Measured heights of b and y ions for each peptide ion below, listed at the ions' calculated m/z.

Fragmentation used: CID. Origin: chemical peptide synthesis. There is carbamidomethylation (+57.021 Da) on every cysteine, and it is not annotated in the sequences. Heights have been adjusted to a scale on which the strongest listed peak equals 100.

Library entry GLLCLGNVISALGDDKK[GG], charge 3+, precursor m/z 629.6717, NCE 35
261.156 [5] [y1]
284.197 [12] [b3]
338.667 [1] [y5^2+]
389.251 [4] [y2]
395.209 [7] [y6^2+]
430.727 [3] [y7^2+]
444.228 [14] [b4]
474.243 [19] [y8^2+]
504.278 [12] [y3]
530.785 [4] [y9^2+]
557.312 [25] [b5]
580.320 [3] [y10^2+]
614.333 [5] [b6]
619.305 [15] [y4]
665.852 [66] [y12^2+]
676.326 [99] [y5]
722.394 [92] [y13^2+]
728.376 [3] [b7]
789.410 [18] [y6]
802.409 [100] [y14^2+]
827.444 [5] [b8]
858.951 [49] [y15^2+]
860.447 [5] [y7]
940.528 [4] [b9]
947.479 [29] [y8]
1027.560 [1] [b10]
1060.563 [3] [y9]
1098.598 [15] [b11]

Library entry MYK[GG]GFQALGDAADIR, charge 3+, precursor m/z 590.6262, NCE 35
288.203 [14] [y2]
295.111 [3] [b2]
403.230 [10] [y3]
415.722 [8] [y8^2+]
435.202 [6] [b6^2+]
451.241 [4] [y9^2+]
470.721 [19] [b7^2+]
474.267 [23] [y4]
515.270 [2] [y10^2+]
527.263 [45] [b8^2+]
537.249 [5] [b3]
545.304 [14] [y5]
555.774 [18] [b9^2+]
613.287 [14] [b10^2+]
617.315 [1] [y12^2+]
648.806 [11] [b11^2+]
660.331 [23] [y6]
684.324 [5] [b12^2+]
717.353 [100] [y7]
738.384 [18] [y13^2+]
741.339 [16] [b5]
798.380 [3] [b14^2+]
819.915 [5] [y14^2+]
830.437 [9] [y8]
869.397 [6] [b6]
901.474 [6] [y9]
940.435 [11] [b7]
1053.519 [1] [b8]

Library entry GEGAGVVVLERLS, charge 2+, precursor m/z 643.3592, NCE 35
219.134 [4] [y2]
244.093 [2] [b3]
315.130 [4] [b4]
372.151 [1] [b5]
375.235 [18] [y3]
471.220 [15] [b6]
504.278 [33] [y4]
534.296 [51] [b11^2+]
550.327 [5] [y11^2+]
570.288 [19] [b7]
590.838 [100] [b12^2+]
614.848 [28] [y12^2+]
617.362 [45] [y5]
669.357 [17] [b8]
716.430 [60] [y6]
782.441 [19] [b9]
815.499 [91] [y7]
911.483 [14] [b10]
914.567 [8] [y8]
971.588 [20] [y9]
1042.625 [1] [y10]
1067.584 [20] [b11]
1099.647 [3] [y11]

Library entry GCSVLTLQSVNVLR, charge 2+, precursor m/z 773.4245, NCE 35
288.203 [17] [y2]
305.091 [2] [b3]
387.271 [13] [y3]
404.160 [5] [b4]
408.240 [3] [y7^2+]
501.314 [67] [y4]
515.306 [1] [y9^2+]
517.244 [11] [b5]
571.848 [3] [y10^2+]
600.383 [44] [y5]
618.292 [9] [b6]
621.382 [3] [y11^2+]
664.898 [3] [y12^2+]
687.415 [79] [y6]
731.376 [29] [b7]
744.914 [4] [y13^2+]
815.473 [100] [y7]
859.434 [20] [b8]
928.557 [53] [y8]
946.466 [10] [b9]
1029.605 [84] [y9]
1045.535 [19] [b10]
1142.689 [45] [y10]
1159.578 [7] [b11]
1241.758 [10] [y11]
1258.646 [14] [b12]
1328.790 [5] [y12]
1371.730 [12] [b13]